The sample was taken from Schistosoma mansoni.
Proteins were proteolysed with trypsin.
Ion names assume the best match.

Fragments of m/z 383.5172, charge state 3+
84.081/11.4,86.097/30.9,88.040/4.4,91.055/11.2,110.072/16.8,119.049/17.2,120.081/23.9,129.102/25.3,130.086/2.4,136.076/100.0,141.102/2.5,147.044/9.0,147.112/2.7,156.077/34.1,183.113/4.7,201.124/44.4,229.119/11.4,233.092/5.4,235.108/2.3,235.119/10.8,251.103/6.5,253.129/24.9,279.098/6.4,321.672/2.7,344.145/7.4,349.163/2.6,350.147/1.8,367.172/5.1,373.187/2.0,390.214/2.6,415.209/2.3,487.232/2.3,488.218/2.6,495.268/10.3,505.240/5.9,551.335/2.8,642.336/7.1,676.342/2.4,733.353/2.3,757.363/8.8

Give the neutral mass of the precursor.
1147.530 Da. Working: subtract the proton mass 1.00728 from the m/z, then multiply by 3.

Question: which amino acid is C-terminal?
Histidine [H].

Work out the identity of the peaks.
84.081 -> K-NH3 immonium, 86.097 -> L/I immonium, 88.040 -> D immonium, 110.072 -> H immonium, 120.081 -> F immonium, 136.076 -> Y immonium, 156.077 -> y1, 201.124 -> internal-DL-CO, 229.119 -> internal-DL, 235.119 -> y2-H2O, 251.103 -> a2, 253.129 -> y2, 279.098 -> b2, 321.672 -> y5^2, 344.145 -> internal-DLD, 349.163 -> y3-H2O, 350.147 -> y3-NH3, 367.172 -> y3, 390.214 -> internal-FKN, 495.268 -> y4, 505.240 -> internal-DFKN, 642.336 -> y5, 757.363 -> y6

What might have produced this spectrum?
- YDLDFKNPH (prob. 0.99)

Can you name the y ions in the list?
y1, y2, y3, y4, y5 and y6.

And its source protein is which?
Enolase (ENO, Q27877), residues 257 to 265; number of other genes with the same peptide: 1.